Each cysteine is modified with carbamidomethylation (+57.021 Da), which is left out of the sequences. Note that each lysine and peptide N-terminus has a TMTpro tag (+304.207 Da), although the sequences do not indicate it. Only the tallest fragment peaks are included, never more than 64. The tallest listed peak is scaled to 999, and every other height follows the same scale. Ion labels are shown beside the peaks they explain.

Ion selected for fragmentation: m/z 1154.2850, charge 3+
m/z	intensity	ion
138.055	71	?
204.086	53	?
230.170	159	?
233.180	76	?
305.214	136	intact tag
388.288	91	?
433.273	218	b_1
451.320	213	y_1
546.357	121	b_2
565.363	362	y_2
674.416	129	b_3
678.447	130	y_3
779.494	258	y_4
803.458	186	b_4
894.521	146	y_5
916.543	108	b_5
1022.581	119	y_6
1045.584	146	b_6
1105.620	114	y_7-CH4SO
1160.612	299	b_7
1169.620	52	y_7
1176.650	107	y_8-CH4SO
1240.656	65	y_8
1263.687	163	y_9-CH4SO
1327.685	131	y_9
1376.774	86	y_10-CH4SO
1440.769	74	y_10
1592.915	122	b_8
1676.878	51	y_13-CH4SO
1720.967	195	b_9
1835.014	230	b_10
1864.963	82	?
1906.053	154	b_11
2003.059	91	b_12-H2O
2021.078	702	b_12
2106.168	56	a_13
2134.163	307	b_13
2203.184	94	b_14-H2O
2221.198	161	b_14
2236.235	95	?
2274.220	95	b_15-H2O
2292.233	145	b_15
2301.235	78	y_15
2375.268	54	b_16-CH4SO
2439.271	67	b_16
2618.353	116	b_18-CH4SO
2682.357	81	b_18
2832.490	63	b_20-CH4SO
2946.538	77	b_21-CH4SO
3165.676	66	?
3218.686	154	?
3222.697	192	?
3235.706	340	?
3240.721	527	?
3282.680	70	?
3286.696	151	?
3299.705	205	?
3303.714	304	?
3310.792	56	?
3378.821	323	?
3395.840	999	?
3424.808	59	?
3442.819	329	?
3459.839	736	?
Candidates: {"QLQELEDKQNADISAM[Oxidation]QDTINK": "confident, 99%"}
Modifications: oxidation on M16
Formula: C128[13C]21H249N33[15N]6O51S
Precursor error: -0.2 ppm
Share of listed intensity explained: 55%
Backbone bonds with an ion: 21 of 21
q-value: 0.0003
Species: Rattus norvegicus
Order not shown by the fragments: none

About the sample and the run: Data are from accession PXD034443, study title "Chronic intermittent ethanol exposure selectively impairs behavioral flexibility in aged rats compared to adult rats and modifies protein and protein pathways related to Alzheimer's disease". The sample material stems from Rattus norvegicus. Conditions of this sample: material: hippocampus; time: young adult (8 weeks old at start); tmt mix: ethanol gavage and water gavage rats; fraction: 19. Enzymatic digestion was performed using trypsin. The spectra were recorded on Q Exactive HF.